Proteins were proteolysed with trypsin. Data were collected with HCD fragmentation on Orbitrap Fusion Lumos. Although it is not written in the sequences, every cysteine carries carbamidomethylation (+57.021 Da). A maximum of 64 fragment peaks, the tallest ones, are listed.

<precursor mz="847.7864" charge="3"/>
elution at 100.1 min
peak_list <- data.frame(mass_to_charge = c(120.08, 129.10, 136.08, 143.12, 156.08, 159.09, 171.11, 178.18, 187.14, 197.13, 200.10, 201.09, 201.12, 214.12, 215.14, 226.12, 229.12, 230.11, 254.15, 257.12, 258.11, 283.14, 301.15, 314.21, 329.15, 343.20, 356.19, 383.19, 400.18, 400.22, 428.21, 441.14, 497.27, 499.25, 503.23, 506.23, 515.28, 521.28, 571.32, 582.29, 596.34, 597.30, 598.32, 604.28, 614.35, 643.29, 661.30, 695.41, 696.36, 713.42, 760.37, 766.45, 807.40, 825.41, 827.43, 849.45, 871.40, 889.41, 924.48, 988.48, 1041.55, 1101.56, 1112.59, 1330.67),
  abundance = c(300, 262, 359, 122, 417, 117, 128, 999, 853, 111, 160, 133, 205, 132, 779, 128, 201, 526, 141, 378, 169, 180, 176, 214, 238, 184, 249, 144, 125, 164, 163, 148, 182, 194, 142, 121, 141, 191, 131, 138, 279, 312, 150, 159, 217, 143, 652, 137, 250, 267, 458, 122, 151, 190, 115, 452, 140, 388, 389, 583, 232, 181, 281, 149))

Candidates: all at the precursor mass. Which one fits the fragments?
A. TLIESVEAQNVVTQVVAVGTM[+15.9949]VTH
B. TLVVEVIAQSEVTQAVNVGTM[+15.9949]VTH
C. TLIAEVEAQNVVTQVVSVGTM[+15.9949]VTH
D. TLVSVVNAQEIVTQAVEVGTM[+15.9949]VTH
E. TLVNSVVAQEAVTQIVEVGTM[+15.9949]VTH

The peptide is TLVNSVVAQEAVTQIVEVGTM[+15.9949]VTH (E). Number of matched b and y ions: 9 for A, 9 for B, 8 for C, 13 for D and 18 for E.

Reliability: 0.99
Matched peaks:
143.12 → internal VA-28
156.08 → y1
171.11 → internal VA
187.14 → a2
197.13 → b2-18
200.10 → internal AQ
201.09 → internal EA
201.12 → internal VT
214.12 → internal VN
215.14 → b2
229.12 → internal VE
230.11 → internal TQ
257.12 → y2
258.11 → internal QE
283.14 → internal VNS-18
301.15 → internal VNS
314.21 → b3
329.15 → internal AQE
343.20 → internal TQI
356.19 → y3
400.18 → internal AQEA
400.22 → internal VNSV
428.21 → internal VAQE
497.27 → b5-18
503.23 → y4
515.28 → b5
596.34 → b6-18
597.30 → y6-64
604.28 → y5
614.35 → b6
643.29 → y6-18
661.30 → y6
695.41 → b7-18
713.42 → b7
760.37 → y7
766.45 → b8-18
825.41 → y8-64
871.40 → y8-18
889.41 → y8
924.48 → y9-64
988.48 → y9
1041.55 → b10
1101.56 → y10
1112.59 → b11
1330.67 → y12